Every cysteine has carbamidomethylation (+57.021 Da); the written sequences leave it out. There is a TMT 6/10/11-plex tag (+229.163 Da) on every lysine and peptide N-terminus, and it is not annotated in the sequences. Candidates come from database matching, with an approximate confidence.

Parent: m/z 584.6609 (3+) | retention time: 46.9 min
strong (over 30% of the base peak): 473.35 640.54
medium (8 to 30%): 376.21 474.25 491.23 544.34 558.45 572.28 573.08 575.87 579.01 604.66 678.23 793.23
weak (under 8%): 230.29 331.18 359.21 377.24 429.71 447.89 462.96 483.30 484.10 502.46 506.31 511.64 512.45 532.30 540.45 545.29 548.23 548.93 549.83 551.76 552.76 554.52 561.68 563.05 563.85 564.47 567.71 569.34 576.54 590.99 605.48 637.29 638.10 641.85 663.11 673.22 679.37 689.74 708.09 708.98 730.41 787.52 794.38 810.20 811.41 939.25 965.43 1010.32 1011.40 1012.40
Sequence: EAAAPGPAAGGEAPK
P(correct): 0.99
Close rivals: none
PTMs: only the fixed ones
Molecular formula: C71[13C]8H128N18[15N]2O24
Theoretical neutral mass: 1750.9619 Da
Cleavages seen: 7 of 14
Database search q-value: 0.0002
Species: Mus musculus
Precursor neutral mass: 1750.961 Da
Residues the ladder does not order: E1-A4, P5-A8, G11-E12
Ions assigned: 331.18 [a1], 376.21 [y1], 377.24 [y1 13C], 429.71 [y7^2], 473.35 [y2], 474.25 [y2 13C], 544.34 [y3], 545.29 [y3 13C], 572.28 [b4], 579.01 [parent-18^3], 604.66 [b12^2], 640.54 [b13^2], 730.41 [y5], 787.52 [y6], 965.43 [b9]

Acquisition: Material from Mus musculus was analysed. Protein digestion was performed with trypsin. The data were collected using CID fragmentation. MS2 resolution: low (0.5 m/z tolerance).